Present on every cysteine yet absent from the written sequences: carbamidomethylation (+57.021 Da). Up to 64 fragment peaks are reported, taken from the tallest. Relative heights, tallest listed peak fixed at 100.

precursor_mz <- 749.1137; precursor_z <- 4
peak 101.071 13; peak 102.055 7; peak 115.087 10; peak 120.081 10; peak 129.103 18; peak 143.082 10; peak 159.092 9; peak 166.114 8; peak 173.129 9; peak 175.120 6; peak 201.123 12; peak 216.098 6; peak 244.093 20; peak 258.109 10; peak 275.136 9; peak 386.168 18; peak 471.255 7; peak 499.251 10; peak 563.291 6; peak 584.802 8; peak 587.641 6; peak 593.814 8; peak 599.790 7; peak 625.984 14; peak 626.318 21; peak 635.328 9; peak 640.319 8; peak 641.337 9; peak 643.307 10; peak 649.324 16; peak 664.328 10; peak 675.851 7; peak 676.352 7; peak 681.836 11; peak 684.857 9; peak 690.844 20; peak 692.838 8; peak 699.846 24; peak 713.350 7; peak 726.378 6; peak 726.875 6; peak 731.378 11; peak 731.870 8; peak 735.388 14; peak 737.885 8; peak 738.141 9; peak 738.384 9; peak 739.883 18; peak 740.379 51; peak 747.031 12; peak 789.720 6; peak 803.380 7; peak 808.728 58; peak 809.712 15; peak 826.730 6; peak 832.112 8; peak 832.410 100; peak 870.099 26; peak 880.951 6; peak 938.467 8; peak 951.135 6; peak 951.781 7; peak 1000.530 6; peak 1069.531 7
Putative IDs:
1. AADQIAGQTFN[Deamidated]DVGRFDEEGVVNVERR (moderate, 80%)
2. AADQIAGQ[Deamidated]TFNDVGRFDEEGVVNVERR (very weak, 10%)
Too few site-determining ions to place the modification firmly.
Precursor neutral mass: 2992.426 Da
Fragment assignments, assuming the first: 832.410: y22+++, 808.728: y21+++, 870.099: y23+++, 626.318: y16+++ 13C, 244.093: int DQ, 386.168: b4+, 625.984: y16+++, 101.071: Imm-Q, 747.031: y19+++, 499.251: b5+, 143.082: b2+, 664.328: y17+++, 115.087: a2+, 120.081: Imm-F, 258.109: b3+, 938.467: y16++, 593.814: y10++, 166.114: y2++, 584.802: y10-H2O++, 102.055: Imm-E, 713.350: y18+++, 1069.531: y18++, 471.255: a5+, 789.720: y20+++, 880.951: y15++, 216.098: int DQ-CO, 175.120: y1+, 951.135: y25+++, 587.641: y15+++

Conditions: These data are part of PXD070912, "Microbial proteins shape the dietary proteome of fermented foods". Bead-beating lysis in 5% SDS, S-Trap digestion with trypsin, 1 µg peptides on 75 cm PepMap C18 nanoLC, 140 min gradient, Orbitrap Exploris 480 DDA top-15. Experimental condition: material: tempeh; extract: SDS lysate, S-Trap tryptic peptides. Proteins were digested with trypsin. How were the spectra acquired? On Orbitrap Exploris 480, using HCD.